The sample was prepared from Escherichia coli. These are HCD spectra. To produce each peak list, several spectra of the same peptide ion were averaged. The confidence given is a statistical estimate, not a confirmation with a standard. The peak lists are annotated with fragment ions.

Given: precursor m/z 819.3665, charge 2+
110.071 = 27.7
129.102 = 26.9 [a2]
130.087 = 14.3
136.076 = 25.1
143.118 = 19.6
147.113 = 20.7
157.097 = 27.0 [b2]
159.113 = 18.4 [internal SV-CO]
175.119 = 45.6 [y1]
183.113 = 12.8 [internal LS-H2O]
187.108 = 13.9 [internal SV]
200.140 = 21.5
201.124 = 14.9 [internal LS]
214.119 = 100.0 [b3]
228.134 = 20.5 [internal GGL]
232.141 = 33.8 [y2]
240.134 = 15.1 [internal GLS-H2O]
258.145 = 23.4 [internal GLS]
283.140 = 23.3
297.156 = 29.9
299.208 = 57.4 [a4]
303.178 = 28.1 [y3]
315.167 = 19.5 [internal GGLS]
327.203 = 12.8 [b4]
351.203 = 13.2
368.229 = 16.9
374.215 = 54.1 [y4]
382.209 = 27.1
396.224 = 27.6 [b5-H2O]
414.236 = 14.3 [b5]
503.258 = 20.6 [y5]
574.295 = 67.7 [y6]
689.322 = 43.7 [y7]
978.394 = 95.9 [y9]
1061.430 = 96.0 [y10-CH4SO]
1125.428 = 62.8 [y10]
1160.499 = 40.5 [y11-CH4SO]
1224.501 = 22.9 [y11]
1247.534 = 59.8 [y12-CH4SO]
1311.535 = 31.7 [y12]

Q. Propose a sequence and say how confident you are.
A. VGGLSVM[Oxidation]C[Carbamidomethyl]EDAEAAGR - 99%